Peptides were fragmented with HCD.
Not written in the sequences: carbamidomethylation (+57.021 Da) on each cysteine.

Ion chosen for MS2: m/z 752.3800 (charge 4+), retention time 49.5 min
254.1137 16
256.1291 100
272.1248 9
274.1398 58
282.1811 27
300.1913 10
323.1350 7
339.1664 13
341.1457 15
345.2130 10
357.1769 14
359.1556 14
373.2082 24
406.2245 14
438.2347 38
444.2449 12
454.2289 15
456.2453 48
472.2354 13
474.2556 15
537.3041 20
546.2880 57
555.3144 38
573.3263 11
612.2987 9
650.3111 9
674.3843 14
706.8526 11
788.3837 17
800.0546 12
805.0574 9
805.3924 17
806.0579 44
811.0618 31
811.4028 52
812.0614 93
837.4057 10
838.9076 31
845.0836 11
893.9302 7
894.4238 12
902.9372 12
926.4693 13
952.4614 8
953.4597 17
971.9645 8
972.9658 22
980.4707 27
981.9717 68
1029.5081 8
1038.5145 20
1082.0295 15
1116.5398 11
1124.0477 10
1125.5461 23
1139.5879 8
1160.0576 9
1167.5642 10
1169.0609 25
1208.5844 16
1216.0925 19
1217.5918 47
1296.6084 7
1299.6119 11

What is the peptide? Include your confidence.
SSVVTVPSSSLGTQTYICNVN[Deamidated]HKPSNTK (prob. 95%)

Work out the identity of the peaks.
y5	546.2880
y6	674.3843
y7^2+	406.2245
y8	926.4693
y10	1139.5879
y11	1299.6119
y11^2+	650.3111
y12^2+	706.8526
y13^2+	788.3837
y14^2+	838.9076
y15^2+	902.9372
y16^2+	953.4597
y17^2+	981.9717
y18^2+	1038.5145
y19^2+	1082.0295
y20^2+	1125.5461
y21^2+	1169.0609
y22^2+	1217.5918
y22^3+	812.0614
y23^3+	845.0836
b3	274.1398
b4	373.2082
b5	474.2556
b6	573.3263
y15-H2O^2+	893.9302
y15-NH3^2+	894.4238
y17-H2O^2+	972.9658
y18-H2O^2+	1029.5081
y20-H2O^2+	1116.5398
y21-H2O^2+	1160.0576
y22-H2O^2+	1208.5844
b3-H2O	256.1291
b5-H2O	456.2453
b6-H2O	555.3144
a4	345.2130
internal-PSS-H2O	254.1137
internal-PSS	272.1248
internal-VVT-H2O	282.1811
internal-VVT	300.1913
internal-PSSS	359.1556

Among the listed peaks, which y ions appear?
y5, y6, y7, y8, y10, y11, y12, y13, y14, y15, y16, y17, y18, y19, y20, y21, y22 and y23.

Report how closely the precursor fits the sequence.
Calculated m/z 752.3764 implies an error of +4.8 ppm.